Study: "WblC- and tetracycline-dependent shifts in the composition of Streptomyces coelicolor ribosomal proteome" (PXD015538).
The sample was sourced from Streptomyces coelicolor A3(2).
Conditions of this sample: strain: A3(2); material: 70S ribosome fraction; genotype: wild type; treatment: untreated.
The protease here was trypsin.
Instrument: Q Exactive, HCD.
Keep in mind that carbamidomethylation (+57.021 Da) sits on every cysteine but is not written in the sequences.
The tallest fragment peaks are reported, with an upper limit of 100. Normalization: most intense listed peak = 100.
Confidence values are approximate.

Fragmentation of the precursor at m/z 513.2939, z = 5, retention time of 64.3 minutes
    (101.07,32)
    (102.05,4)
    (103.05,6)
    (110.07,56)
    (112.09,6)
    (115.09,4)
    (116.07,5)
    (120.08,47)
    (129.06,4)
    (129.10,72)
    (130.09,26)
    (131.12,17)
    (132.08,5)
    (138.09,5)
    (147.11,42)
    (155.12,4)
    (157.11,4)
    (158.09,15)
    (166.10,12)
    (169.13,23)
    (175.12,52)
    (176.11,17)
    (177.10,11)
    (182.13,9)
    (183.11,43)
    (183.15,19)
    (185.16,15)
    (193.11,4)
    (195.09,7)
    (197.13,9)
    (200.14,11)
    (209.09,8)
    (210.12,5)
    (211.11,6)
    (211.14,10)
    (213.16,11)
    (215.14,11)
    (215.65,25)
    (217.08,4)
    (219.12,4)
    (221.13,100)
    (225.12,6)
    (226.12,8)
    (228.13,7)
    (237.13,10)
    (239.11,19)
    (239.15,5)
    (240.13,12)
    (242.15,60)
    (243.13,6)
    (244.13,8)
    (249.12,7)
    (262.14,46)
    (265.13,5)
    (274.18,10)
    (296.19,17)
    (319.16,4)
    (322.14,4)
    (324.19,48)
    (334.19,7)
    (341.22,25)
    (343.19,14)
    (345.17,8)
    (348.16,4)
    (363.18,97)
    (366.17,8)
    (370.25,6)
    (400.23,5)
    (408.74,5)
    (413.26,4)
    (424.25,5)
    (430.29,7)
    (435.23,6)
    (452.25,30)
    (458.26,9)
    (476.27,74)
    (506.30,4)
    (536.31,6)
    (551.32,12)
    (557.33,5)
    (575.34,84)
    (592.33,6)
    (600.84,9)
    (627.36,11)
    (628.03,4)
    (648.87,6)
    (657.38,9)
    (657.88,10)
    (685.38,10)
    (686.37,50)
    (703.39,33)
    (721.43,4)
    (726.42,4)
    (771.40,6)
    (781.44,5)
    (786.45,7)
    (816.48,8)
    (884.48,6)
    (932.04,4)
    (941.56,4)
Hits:
* TFPVHTPIVEKIELVTRGDVRR, high, 90%
Formula: C115H192N34O32 | Calculated mass: 2561.4442 Da | Precursor mass error: -4.3 ppm | Share of listed intensity explained: 24% | Bond coverage: 9 of 21 | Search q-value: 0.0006 | Precursor neutral mass: 2561.433 Da | Residues the ladder does not order: T1-F2, P3-T6, P7-I8, V9-E10, L14-D19, V20-R21
What each peak is: [(102.05, "Imm-E"), (110.07, "Imm-H"), (112.09, "Imm-R-NH3"), (120.08, "Imm-F"), (157.11, "y1-H2O"), (175.12, "y1"), (215.65, "y3²⁺"), (221.13, "a2"), (249.12, "b2"), (334.19, "internal PVH"), (413.26, "y3-NH3"), (430.29, "y3"), (435.23, "internal PVHT"), (536.31, "y9²⁺"), (557.33, "y14³⁺"), (592.33, "y10-NH3²⁺"), (600.84, "y10²⁺"), (627.36, "y16³⁺"), (648.87, "y11-NH3²⁺"), (657.38, "y11²⁺"), (657.88, "y11²⁺ M+1"), (721.43, "y12²⁺"), (932.04, "y16-NH3²⁺")]